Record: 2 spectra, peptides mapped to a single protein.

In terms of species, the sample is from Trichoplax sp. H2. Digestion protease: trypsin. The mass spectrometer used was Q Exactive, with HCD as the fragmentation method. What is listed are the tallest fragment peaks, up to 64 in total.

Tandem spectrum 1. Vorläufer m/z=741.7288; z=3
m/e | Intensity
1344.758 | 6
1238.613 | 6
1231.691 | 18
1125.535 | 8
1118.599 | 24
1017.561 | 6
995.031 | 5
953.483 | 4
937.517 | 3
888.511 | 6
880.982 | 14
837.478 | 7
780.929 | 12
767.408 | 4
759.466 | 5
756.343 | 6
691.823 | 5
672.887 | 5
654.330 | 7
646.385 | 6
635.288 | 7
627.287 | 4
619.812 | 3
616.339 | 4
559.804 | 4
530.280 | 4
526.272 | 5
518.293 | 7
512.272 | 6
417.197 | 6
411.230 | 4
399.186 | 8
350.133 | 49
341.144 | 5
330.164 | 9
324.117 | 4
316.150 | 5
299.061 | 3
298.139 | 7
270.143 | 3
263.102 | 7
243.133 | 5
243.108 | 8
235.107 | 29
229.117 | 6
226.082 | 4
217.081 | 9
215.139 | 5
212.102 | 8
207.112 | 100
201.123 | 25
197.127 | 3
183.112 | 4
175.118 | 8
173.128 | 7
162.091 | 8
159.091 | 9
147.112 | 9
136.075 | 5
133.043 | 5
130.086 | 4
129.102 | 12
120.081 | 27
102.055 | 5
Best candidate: SFDISLSEIITEELKNTGVK - 99%
Identified fragments: a2 = 207.112, b3 = 350.133, b2 = 235.107, imm F = 120.081, internal-IS = 201.123, y10 = 1118.599, y11 = 1231.691, y16²⁺ = 880.982, y14²⁺ = 780.929, y1-H2O = 129.102, internal-LSE = 330.164, internal-SE = 217.081, y1 = 147.112, internal-FD = 263.102, y15²⁺ = 837.478, y5 = 518.293, internal-IS-CO = 173.128, internal-DIS-H2O = 298.139, y6 = 646.385, y9 = 1017.561, internal-SLSE = 417.197, y8 = 888.511, internal-DI = 229.117, y12 = 1344.758, internal-EI = 243.133, y18²⁺ = 995.031, internal-IT = 215.139, y7 = 759.466, imm E = 102.055, internal-DIS = 316.150, y12²⁺ = 672.887, y11²⁺ = 616.339, internal-IS-H2O = 183.112, y1-NH3 = 130.086, y10²⁺ = 559.804, y17²⁺ = 937.517, internal-IT-H2O = 197.127

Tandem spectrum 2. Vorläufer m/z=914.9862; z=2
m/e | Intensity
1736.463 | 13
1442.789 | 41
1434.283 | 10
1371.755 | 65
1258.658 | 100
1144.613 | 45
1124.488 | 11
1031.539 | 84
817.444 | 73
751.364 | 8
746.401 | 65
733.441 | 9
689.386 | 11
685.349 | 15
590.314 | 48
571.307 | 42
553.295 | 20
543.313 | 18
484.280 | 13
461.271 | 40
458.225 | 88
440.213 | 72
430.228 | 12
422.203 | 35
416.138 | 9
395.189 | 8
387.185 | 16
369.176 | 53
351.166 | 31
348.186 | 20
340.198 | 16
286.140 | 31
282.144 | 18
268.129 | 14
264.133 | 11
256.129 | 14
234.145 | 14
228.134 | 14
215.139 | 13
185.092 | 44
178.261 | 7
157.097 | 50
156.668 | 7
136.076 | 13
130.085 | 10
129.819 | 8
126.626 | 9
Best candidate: SPTTAINLDVAGVELNSK - 99%
Identified fragments: y12 = 1258.658, b5 = 458.225, y10 = 1031.539, y8 = 817.444, b5-H2O = 440.213, y13 = 1371.755, y7 = 746.401, b4-H2O = 369.176, a2 = 157.097, y5 = 590.314, y11 = 1144.613, b2 = 185.092, b6 = 571.307, y14 = 1442.789, y4 = 461.271, b3 = 286.140, y3 = 348.186, b6-H2O = 553.295, a6 = 543.313, b4 = 387.185, b7 = 685.349, y2 = 234.145, internal-IN = 228.134, b3-H2O = 268.129, a5 = 430.228, y6 = 689.386, y1-NH3 = 130.085

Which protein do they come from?
Glutathione reductase (TRIADDRAFT_52087, B3RLQ8, Trichoplax adhaerens).

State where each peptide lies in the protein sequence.
SFDISLSEIITEELKNTGVK (208-227), SPTTAINLDVAGVELNSK (272-289).

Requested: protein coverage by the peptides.
The sequence coverage is 38 of 457 residues, equal to 8%.